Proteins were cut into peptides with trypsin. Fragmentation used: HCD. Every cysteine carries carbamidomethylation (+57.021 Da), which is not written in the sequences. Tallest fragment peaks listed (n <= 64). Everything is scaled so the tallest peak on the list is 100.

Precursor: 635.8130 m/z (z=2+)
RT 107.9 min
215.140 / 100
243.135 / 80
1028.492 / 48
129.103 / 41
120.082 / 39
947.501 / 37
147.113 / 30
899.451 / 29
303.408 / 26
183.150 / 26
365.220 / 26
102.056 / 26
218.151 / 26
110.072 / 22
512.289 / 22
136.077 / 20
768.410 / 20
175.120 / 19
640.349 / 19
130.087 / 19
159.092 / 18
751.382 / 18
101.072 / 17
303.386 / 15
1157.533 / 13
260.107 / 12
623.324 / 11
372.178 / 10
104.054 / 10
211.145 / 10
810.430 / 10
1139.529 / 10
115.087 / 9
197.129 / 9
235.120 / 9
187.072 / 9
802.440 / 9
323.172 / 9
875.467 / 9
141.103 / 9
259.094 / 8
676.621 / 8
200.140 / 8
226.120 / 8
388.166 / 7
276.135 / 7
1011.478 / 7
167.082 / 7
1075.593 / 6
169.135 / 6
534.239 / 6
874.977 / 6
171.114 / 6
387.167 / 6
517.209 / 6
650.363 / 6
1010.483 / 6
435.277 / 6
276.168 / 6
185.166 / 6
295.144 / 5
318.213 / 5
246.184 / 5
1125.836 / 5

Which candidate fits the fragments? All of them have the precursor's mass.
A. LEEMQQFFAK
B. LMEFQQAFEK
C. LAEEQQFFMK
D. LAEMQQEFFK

A, peptide LEEMQQFFAK. Matched b and y ions: 11 for A, 2 for B, 2 for C and 2 for D.

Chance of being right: 99%
Annotation:
- 101.072: Imm-Q
- 102.056: Imm-E
- 104.054: Imm-M
- 120.082: Imm-F
- 129.103: y1-H2O
- 130.087: y1-NH3
- 147.113: y1
- 200.140: y2-H2O
- 215.140: a2
- 218.151: y2
- 243.135: b2
- 259.094: EE internal
- 260.107: MQ internal
- 276.135: QF internal
- 295.144: FF internal
- 365.220: y3
- 372.178: b3
- 388.166: MQQ internal
- 512.289: y4
- 517.209: EMQQ internal
- 623.324: y5-NH3
- 640.349: y5
- 751.382: y6-NH3
- 768.410: y6
- 899.451: y7
- 1010.483: y8-H2O
- 1011.478: y8-H2O 13C
- 1028.492: y8
- 1139.529: y9-H2O
- 1157.533: y9